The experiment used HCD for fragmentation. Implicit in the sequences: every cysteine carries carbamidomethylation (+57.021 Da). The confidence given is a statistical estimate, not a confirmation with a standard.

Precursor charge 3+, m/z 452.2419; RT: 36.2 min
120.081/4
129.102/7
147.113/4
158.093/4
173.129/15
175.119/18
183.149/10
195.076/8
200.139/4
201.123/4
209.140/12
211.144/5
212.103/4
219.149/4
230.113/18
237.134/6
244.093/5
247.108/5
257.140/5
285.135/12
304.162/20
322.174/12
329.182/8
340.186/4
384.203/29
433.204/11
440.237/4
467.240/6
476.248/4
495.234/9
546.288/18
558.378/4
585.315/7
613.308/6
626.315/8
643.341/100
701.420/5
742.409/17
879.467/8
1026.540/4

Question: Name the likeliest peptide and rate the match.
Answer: TQVFHVPLEER
Estimated confidence: 99%

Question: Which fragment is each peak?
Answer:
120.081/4 [imm(F)]
129.102/7 [unknown]
147.113/4 [unknown]
158.093/4 [y1-NH3]
173.129/15 [unknown]
175.119/18 [y1]
183.149/10 [internal PL-CO]
195.076/8 [unknown]
200.139/4 [unknown]
201.123/4 [unknown]
209.140/12 [internal HV-CO]
211.144/5 [internal PL]
212.103/4 [b2-H2O]
219.149/4 [unknown]
230.113/18 [b2]
237.134/6 [internal HV]
244.093/5 [unknown]
247.108/5 [unknown]
257.140/5 [internal FH-CO]
285.135/12 [internal FH]
304.162/20 [y2]
322.174/12 [y5 2+]
329.182/8 [b3]
340.186/4 [internal PLE]
384.203/29 [internal VFH]
433.204/11 [y3]
440.237/4 [y7 2+]
467.240/6 [unknown]
476.248/4 [b4]
495.234/9 [unknown]
546.288/18 [y4]
558.378/4 [unknown]
585.315/7 [a5]
613.308/6 [b5]
626.315/8 [y5-NH3]
643.341/100 [y5]
701.420/5 [unknown]
742.409/17 [y6]
879.467/8 [y7]
1026.540/4 [y8]